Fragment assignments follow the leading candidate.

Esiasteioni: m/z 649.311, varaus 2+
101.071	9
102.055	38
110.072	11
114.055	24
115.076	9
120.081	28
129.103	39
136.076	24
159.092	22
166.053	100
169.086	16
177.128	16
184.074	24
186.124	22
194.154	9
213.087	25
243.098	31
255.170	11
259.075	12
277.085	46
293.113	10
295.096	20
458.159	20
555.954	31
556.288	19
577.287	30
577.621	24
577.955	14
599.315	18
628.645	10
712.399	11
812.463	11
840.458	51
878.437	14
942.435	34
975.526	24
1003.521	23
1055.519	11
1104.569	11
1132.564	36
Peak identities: 166.053 y1 +M(+15.99), 295.096 y2 +E, 458.159 y3 +Y, 942.435 y7, 1055.519 y8 +I, 114.055 b1 +(+42.01)-A, 243.098 b2 +E, 599.315 b5 +ISR, 712.399 b6 +I, 840.458 b7 +Q, 1003.521 b8 +Y, 1132.564 b9 +E, 277.085 y2-H2O, 878.437 y7-CH4SO, 812.463 a7, 975.526 a8, 1104.569 a9, 293.113 int YE, 101.071 imm(Q), 102.055 imm(E), 136.076 imm(Y)
Leading candidate: (+42.01)-AEISRIQYEM(+15.99) [very high]
Molecular formula: C55H88N14O20S | Theoretical neutral mass: 1296.6020 Da | Bond coverage: 8 of 9 | From protein: Mitochondrial fission factor (Mff, Q6PCP5) | Residues: 2-11 | Species: Mus musculus | Measured neutral mass: 1296.607 Da | Residues whose order the peaks leave open: S4-R5

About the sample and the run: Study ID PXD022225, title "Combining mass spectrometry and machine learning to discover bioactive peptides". Sample organism: Mus musculus. Recorded for this sample: material: brain; strain: C57BL/KS; genotype: Lepr db/+; health: lean control; time: age 15 weeks. The experiment did not involve protease digestion of the sample. Tandem mass spectra were obtained by HCD.